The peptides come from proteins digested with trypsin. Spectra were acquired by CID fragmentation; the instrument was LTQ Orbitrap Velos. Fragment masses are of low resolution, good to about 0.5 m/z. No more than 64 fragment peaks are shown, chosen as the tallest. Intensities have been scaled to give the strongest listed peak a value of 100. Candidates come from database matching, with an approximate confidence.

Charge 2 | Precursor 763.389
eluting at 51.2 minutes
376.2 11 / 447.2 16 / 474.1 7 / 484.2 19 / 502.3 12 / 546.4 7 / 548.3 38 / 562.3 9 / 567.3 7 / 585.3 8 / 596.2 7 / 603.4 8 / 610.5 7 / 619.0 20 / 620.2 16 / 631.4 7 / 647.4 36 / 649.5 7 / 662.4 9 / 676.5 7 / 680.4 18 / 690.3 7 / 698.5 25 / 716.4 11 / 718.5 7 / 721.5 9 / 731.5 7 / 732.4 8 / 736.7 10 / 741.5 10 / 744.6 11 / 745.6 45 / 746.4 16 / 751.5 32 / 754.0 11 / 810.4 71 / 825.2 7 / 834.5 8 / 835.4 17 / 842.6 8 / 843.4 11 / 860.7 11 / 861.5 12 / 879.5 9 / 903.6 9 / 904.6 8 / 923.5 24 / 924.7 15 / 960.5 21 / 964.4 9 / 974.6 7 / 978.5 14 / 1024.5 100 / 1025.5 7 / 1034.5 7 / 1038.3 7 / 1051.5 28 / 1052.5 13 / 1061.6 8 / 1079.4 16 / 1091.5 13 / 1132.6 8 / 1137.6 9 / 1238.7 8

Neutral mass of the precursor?
Applying (m/z − 1.00728) × 2 yields 1524.763 Da.

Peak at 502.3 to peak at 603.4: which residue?
Subtraction gives 101.1, which matches the residue mass of threonine (T) (101.0).

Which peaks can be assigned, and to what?
* 376.2 = y3
* 447.2 = y4
* 548.3 = y5
* 647.4 = y6
* 810.4 = y7
* 923.5 = y8
* 1024.5 = y9
* 1137.6 = y10
* 1238.7 = y11
* 502.3 = b5
* 603.4 = b6
* 716.4 = b7
* 879.5 = b8
* 978.5 = b9
* 484.2 = b5-18
* 585.3 = b6-18
* 698.5 = b7-18
* 861.5 = b8-18
* 960.5 = b9-18
* 1061.6 = b10-18
* 1132.6 = b11-18
* 1025.5 = y9 iso1

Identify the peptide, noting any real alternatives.
ASETITLYVTADNK
Posterior probability: 0.99

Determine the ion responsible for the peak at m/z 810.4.
The ion observed at m/z 810.4 is y7. It represents the last 7 residues (YVTADNK), charge 1+.